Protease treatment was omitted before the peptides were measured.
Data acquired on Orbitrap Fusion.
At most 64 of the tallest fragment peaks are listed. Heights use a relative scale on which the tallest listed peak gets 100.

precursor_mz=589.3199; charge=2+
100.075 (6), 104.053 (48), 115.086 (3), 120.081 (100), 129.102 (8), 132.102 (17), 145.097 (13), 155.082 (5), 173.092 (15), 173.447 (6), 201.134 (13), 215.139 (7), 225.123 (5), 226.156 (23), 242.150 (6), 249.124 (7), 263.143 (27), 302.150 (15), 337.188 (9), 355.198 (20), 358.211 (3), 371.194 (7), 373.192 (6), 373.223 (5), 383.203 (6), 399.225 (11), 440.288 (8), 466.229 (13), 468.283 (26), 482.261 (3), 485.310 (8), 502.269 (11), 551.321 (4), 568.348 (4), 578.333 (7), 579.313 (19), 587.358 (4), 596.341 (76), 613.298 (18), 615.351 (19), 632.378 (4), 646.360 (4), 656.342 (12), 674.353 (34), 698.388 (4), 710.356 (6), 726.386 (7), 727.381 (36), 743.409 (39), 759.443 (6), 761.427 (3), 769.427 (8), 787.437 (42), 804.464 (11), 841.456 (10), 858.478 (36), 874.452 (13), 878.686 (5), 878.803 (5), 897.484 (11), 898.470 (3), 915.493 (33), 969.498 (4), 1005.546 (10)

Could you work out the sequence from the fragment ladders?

The 2+ precursor ion, m/z 589.3199, has neutral mass 1176.625 Da.

Take water plus a proton (19.018) as the start and read the y series from the C-terminus:
y1 132.102: +113.084 = L/I
y2 263.143: +131.041 = M
y? 761.427: +498.284 = an unassigned stretch
y? 858.478: +97.051 = P
y? 1005.546: +147.068 = F
From: last y ion; to: whole peptide (MH+); difference: 172.09 = maybe A + T; order not shown

b ions read from the N-terminal end; the starting point is a proton (1.007):
b2 173.092: +172.085 = maybe A + T; order not shown
b? 674.353: +501.261 = an unassigned stretch
b? 787.437: +113.084 = L/I
b? 915.493: +128.056 = Q
From the end of the b ladder to the whole peptide (MH+, less water): 244.13 = maybe F + P, or L/I + M; order not shown

Between the cleavages of b 674.353 and y 761.427, by the precursor mass: 257.14 = maybe E + K, or R + T; order not shown

The steps fix {172.085}FP{257.14}LQML, where a mass stands for residues that they leave open. Leu and Ile weigh the same, so both are written L.

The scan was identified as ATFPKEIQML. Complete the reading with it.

Gap 172.085 -> AT (172.085)
Gap 257.14 -> KE (257.138)
Peptide mass: 1176.621 Da (calculated).

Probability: 0.99
Matched peaks: [(104.053, "Imm-M"), (120.081, "Imm-F"), (132.102, "y1"), (145.097, "a2"), (155.082, "b2-H2O"), (173.092, "b2"), (226.156, "int PK"), (242.150, "int IQ"), (249.124, "int TF"), (263.143, "y2"), (302.150, "b3-H2O"), (337.188, "int PKE-H2O"), (355.198, "int PKE"), (371.194, "int EIQ"), (373.192, "y3-H2O"), (373.223, "int FPK"), (468.283, "int PKEI"), (502.269, "int FPKE"), (596.341, "int PKEIQ"), (646.360, "a6"), (656.342, "b6-H2O"), (674.353, "b6"), (727.381, "int PKEIQM"), (743.409, "y6-H2O"), (759.443, "a7"), (761.427, "y6"), (769.427, "b7-H2O"), (787.437, "b7"), (841.456, "y7-NH3"), (858.478, "y7"), (897.484, "b8-H2O"), (898.470, "b8-NH3"), (915.493, "b8"), (1005.546, "y8")]